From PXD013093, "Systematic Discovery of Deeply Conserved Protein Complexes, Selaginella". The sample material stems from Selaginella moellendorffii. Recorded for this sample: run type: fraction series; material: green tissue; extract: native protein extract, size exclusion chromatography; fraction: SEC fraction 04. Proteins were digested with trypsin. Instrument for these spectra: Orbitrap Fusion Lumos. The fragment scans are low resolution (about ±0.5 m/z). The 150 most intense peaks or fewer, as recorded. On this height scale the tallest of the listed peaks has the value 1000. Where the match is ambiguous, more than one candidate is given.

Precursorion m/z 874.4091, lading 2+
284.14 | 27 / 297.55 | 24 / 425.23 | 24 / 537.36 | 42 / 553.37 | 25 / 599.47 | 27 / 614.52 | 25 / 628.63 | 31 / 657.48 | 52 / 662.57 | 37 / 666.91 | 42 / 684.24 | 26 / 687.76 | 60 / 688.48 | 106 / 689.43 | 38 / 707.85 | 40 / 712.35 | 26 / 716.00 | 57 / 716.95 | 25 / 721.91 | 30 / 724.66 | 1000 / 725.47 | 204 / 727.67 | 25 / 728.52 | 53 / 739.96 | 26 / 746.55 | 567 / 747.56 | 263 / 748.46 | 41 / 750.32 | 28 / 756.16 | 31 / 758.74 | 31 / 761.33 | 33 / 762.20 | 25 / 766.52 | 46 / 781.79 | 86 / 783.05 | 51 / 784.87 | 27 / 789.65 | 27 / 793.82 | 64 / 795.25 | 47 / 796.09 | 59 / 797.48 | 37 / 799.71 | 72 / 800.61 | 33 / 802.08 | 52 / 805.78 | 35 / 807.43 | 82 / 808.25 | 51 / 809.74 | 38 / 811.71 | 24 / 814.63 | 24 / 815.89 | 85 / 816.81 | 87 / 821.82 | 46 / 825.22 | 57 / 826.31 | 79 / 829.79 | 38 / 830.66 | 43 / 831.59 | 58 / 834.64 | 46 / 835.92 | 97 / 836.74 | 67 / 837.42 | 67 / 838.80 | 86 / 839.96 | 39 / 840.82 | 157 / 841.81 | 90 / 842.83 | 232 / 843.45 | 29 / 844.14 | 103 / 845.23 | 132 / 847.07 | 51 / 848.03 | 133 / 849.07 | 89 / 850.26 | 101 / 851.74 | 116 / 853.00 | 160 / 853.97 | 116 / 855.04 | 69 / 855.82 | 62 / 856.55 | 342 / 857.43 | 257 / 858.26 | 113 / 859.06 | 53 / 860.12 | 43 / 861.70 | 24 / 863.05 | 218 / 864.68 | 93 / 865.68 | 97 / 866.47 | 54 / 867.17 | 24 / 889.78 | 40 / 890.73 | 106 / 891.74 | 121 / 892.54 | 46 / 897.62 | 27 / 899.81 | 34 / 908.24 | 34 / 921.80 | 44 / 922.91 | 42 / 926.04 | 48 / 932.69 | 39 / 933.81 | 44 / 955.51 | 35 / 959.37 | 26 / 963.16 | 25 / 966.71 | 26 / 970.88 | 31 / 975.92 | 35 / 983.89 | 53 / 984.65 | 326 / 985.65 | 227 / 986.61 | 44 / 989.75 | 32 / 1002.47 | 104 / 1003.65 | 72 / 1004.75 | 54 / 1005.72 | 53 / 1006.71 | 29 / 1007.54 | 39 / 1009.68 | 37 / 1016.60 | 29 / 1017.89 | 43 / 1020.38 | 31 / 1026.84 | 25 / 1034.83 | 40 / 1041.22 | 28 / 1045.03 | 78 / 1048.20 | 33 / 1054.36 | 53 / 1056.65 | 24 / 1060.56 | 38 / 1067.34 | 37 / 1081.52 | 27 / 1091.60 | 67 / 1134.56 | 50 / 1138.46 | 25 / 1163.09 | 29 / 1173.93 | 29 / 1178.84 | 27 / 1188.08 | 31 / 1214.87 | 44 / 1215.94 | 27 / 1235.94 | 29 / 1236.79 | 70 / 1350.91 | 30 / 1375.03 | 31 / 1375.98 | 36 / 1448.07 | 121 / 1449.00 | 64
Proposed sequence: WNPDGSSNPQQQVYK (90%)
Modifications: none
Error: +4.3 ppm
Intensity explained: 15%
Bond coverage: 7 of 14
Measured neutral mass: 1746.804 Da
Order not fixed by the main ion series: D4-G5, S7-N8, Q10-K15
Fragment assignments:
553.37 → b5-NH3
657.48 → b6
724.66 → y13++
781.79 → y14++
865.68 → precursor-H2O++
890.73 → y7
955.51 → b9
1178.84 → y10
1350.91 → y12
1448.07 → y13
1449.00 → y13 M+1